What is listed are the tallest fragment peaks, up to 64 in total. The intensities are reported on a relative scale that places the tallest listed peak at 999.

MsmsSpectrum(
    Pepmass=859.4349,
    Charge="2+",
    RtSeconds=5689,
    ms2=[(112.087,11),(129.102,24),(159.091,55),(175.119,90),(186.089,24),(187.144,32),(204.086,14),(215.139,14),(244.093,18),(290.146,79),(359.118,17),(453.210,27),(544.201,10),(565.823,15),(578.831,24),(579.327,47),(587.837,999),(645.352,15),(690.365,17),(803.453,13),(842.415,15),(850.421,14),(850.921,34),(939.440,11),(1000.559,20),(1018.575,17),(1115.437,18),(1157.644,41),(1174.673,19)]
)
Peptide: GQNEDPGSLLTQFRR - 90%
Modified residues: none
Theoretical neutral mass: 1716.8543 Da
Error: +0.5 ppm
Matched intensity: 83%
Bonds covered: 4 of 14
Protein match: Amino acid transporter heavy chain SLC3A2 (Slc3a2, P10852)
Organism: Mus musculus
Observed mass: 1716.855 Da
Order not fixed by the main ion series: G1-Q2, N3-E4, P6-R14
Matched peaks: 175.119 = y1+ | 1174.673 = y10+ | 587.837 = y10++ | 645.352 = y11++ | 186.089 = b2+ | 544.201 = b5+ | 690.365 = y5-NH3+ | 803.453 = y6-NH3+ | 1157.644 = y10-NH3+ | 578.831 = y10-H2O++ | 579.327 = y10-NH3++ | 850.421 = prec-H2O++ | 850.921 = prec-NH3++ | 187.144 = internal LT-CO | 215.139 = internal LT | 244.093 = internal NE | 359.118 = internal NED | 112.087 = immonium R-NH3

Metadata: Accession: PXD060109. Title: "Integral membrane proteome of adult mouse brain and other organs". The sample analysed here came from Mus musculus. Recorded for this sample: genotype: wild type; material: intestine; extract: integral membrane fraction (carbonate-extracted); time: adult. The digestion used trypsin.